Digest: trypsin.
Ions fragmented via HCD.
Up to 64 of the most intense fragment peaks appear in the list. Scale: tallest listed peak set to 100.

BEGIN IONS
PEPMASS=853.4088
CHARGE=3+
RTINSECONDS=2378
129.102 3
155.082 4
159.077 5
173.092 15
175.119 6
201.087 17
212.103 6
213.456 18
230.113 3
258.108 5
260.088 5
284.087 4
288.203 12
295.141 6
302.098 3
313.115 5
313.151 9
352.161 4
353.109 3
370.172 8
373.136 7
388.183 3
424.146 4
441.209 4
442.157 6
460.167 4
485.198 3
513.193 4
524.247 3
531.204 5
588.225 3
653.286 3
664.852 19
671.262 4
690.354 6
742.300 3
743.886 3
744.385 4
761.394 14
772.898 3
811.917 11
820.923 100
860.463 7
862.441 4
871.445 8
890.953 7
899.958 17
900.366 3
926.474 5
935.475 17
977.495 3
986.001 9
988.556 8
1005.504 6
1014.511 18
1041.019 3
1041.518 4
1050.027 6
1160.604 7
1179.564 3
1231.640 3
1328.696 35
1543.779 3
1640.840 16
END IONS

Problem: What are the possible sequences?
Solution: AEGDSAGTAGTPGGTPAGDKVASWELR
P(correct): 99%

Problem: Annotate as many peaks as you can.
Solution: {"175.119": "y1", "288.203": "y2", "690.354": "y5", "761.394": "y6", "860.463": "y7", "988.556": "y8", "1160.604": "y10", "1231.640": "y11", "1328.696": "y12", "664.852": "y12^2+", "743.886": "y14^2+", "1543.779": "y15", "1640.840": "y16", "820.923": "y16^2+", "871.445": "y17^2+", "899.958": "y18^2+", "935.475": "y19^2+", "986.001": "y20^2+", "1014.511": "y21^2+", "1050.027": "y22^2+", "1179.564": "y25^2+", "201.087": "b2", "258.108": "b3", "373.136": "b4", "460.167": "b5", "531.204": "b6", "588.225": "b7", "811.917": "y16-H2O^2+", "862.441": "y17-H2O^2+", "890.953": "y18-H2O^2+", "926.474": "y19-H2O^2+", "977.495": "y20-NH3^2+", "1005.504": "y21-H2O^2+", "1041.019": "y22-H2O^2+", "1041.518": "y22-NH3^2+", "442.157": "b5-H2O", "513.193": "b6-H2O", "671.262": "b8-H2O", "742.300": "b9-H2O", "900.366": "b11-H2O", "173.092": "a2", "230.113": "a3", "155.082": "PG internal", "159.077": "SA internal", "212.103": "PGG internal", "260.088": "GDS internal", "284.087": "EGD-H2O internal", "302.098": "EGD internal", "313.151": "GTPG internal", "744.385": "y14^2+ iso1"}

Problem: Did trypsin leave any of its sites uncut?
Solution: 1 missed: after K20.